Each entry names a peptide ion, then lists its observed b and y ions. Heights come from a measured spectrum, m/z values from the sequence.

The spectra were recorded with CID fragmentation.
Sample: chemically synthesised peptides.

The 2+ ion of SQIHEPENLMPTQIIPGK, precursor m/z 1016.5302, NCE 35
301.187 <18> [y3]
414.271 <8> [y4]
466.241 <9> [b4]
527.355 <2> [y5]
595.283 <47> [b5]
638.803 <2> [b11++]
655.414 <1> [y6]
692.336 <1> [b6]
753.356 <5> [b13++]
756.461 <1> [y7]
809.898 <13> [b14++]
821.379 <5> [b7]
852.443 <30> [y15++]
853.514 <41> [y8]
866.440 <6> [b15++]
908.985 <14> [y16++]
914.967 <2> [b16++]
935.422 <6> [b8]
943.477 <2> [b17++]
973.014 <4> [y17++]
984.555 <15> [y9]
1048.506 <15> [b9]
1097.639 <6> [y10]
1179.546 <51> [b10]
1211.682 <6> [y11]
1340.724 <1> [y12]
1377.647 <2> [b12]
1437.777 <100> [y13]
1505.705 <4> [b13]
1566.820 <12> [y14]
1618.789 <17> [b14]
1703.879 <3> [y15]
1731.873 <89> [b15]

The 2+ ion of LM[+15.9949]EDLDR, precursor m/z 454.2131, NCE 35
175.119 <6> [y1]
261.127 <28> [b2]
290.146 <5> [y2]
390.169 <7> [b3]
397.671 <32> [y6++]
403.230 <12> [y3]
505.196 <6> [b4]
518.257 <20> [y4]
618.280 <2> [b5]
647.299 <100> [y5]
733.307 <5> [b6]
794.335 <18> [y6]

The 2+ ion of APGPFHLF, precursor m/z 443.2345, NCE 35
166.086 <5> [y1]
169.097 <9> [b2]
226.119 <4> [b3]
279.170 <7> [y2]
304.153 <2> [b6++]
330.679 <2> [y5++]
359.190 <48> [y6++]
360.695 <26> [b7++]
407.716 <100> [y7++]
416.229 <5> [y3]
470.240 <2> [b5]
563.298 <2> [y4]
607.299 <13> [b6]
660.350 <7> [y5]
717.372 <40> [y6]
720.383 <11> [b7]
814.425 <2> [y7]

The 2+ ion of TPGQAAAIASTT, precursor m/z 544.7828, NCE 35
221.113 <2> [y2]
308.145 <3> [y3]
379.182 <5> [y4]
455.225 <2> [b5]
492.266 <5> [y5]
526.262 <100> [b6]
563.304 <2> [y6]
597.299 <4> [b7]
710.383 <17> [b8]
781.420 <9> [b9]
868.452 <6> [b10]
969.500 <4> [b11]

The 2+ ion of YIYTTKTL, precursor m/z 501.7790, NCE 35
233.150 <5> [y2]
277.155 <34> [b2]
361.245 <3> [y3]
363.705 <2> [y6++]
385.708 <1> [b6++]
436.232 <10> [b7++]
440.218 <7> [b3]
462.292 <6> [y4]
541.266 <3> [b4]
563.340 <14> [y5]
642.313 <3> [b5]
726.403 <100> [y6]
770.408 <6> [b6]
839.487 <1> [y7]
871.456 <8> [b7]